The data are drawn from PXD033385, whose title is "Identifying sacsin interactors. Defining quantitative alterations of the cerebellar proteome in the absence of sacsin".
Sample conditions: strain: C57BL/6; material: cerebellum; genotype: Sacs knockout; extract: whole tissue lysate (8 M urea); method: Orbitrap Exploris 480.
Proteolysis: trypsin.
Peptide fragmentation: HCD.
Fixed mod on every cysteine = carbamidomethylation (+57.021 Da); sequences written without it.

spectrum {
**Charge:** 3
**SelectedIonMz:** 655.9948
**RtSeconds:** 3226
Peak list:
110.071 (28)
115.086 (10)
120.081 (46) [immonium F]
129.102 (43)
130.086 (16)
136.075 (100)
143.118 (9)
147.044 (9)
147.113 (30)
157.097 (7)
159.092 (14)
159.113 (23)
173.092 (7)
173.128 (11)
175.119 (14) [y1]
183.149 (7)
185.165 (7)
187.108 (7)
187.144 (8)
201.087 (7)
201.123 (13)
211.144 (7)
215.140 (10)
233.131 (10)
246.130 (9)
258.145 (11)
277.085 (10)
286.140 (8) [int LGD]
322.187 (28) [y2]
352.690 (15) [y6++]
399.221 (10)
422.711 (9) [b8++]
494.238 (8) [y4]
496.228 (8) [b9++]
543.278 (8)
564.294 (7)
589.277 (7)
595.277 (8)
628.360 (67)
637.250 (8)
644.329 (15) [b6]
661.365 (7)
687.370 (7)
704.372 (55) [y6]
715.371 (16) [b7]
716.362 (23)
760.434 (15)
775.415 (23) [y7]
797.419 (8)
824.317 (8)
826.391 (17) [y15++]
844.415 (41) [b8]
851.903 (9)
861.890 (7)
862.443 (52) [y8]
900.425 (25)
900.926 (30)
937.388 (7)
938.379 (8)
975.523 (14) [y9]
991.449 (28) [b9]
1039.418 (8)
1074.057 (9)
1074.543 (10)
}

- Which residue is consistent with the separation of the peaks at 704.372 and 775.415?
  Subtraction gives 71.043, which matches the residue mass of alanine (A) (71.037).

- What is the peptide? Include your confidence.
  * SRADLTAEM(ox)ISAPLGDFR, 0.99

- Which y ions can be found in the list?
  y1, y2, y4, y6, y7, y8, y9 and y15.

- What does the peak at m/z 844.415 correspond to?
  Peak at m/z 844.415, assigned b8: the first 8 residues (SRADLTAE), charge 1+.